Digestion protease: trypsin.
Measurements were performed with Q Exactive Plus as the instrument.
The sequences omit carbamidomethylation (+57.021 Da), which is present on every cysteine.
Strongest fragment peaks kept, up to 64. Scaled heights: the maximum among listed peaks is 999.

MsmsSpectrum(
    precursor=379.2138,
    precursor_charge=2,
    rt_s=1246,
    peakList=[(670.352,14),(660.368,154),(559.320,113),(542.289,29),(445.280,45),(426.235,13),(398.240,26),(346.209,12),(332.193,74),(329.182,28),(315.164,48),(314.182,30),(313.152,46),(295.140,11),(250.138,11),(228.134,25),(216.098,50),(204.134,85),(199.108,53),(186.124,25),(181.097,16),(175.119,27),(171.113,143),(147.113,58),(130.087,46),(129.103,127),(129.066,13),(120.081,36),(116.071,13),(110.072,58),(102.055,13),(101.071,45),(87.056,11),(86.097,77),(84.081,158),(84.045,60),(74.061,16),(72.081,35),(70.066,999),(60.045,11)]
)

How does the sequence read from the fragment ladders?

Precursor m/z 379.2138 at 2+ works out to 756.413 Da neutral mass.

Starting from water plus a proton (19.018), the y series reads from the C-terminus:
y1 147.113: +128.095 = K
y2 204.134: +57.021 = G
y3 332.193: +128.059 = Q
y4 445.280: +113.087 = L/I
y5 559.320: +114.040 = N
y6 660.368: +101.048 = T
Subtract the last y ion from the whole peptide (MH+): 97.05 = P

b ions, from the N-terminus, starting at a proton (1.007):
b2 199.108: +198.101 = a gap, perhaps P + T
b3 313.152: +114.044 = N
b4 426.235: +113.083 = L/I
From the final b ion to the full peptide (MH+, water subtracted): 313.17 = an unassigned stretch

PTNLQGK matches; calculated mass 756.413 Da. Telling L from I takes more than these masses.

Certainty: fairly high
Other candidates: PTNIQGK (very low)
Peak assignments (best match): 70.066 imm P, 74.061 imm T, 84.045 imm Q-NH3, 84.081 imm K-NH3, 86.097 imm L/I, 87.056 imm N, 101.071 imm Q, 129.103 y1-H2O+, 130.087 y1-NH3+, 147.113 y1+, 171.113 a2+, 181.097 b2-H2O+, 186.124 y2-H2O+, 199.108 b2+, 204.134 y2+, 216.098 internal TN, 228.134 internal NL, 295.140 b3-H2O+, 313.152 b3+, 314.182 y3-H2O+, 315.164 y3-NH3+, 329.182 internal TNL, 332.193 y3+, 398.240 a4+, 426.235 b4+, 445.280 y4+, 542.289 y5-NH3+, 559.320 y5+, 660.368 y6+